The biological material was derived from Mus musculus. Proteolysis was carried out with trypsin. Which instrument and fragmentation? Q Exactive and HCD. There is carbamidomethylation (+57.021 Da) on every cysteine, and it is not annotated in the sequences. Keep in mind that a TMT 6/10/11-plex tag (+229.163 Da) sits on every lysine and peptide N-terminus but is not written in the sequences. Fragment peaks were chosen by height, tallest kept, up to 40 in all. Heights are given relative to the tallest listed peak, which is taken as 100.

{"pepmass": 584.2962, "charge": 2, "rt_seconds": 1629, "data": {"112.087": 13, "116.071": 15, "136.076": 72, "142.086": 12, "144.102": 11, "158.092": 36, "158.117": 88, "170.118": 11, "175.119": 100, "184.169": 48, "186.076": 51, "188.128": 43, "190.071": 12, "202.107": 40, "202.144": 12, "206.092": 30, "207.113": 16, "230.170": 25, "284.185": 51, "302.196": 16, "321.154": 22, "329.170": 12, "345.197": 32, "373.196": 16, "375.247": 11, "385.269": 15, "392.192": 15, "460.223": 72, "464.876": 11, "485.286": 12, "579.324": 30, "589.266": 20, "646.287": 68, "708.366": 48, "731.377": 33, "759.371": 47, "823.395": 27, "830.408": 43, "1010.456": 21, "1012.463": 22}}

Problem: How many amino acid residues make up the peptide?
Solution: The peptide has 8 residues.

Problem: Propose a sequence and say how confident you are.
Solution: {"N[+0.9840]DEGIAYR": "confident, 99%"}

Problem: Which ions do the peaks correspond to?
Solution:
ion	m/z
y1	175.119
b2	460.223
Imm-Y	136.076
b4	646.287
y6	708.366
b5	759.371
b6	830.408
y1-NH3	158.092
a5	731.377
b1	345.197
y5	579.324
y7	823.395
intact tag	230.170
y2-NH3	321.154
b3	589.266
y3-NH3	392.192
Imm-R-NH3	112.087

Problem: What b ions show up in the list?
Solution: b1, b2, b3, b4, b5 and b6.

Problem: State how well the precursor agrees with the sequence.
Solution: Theoretical m/z 584.2958; mass error +0.7 ppm.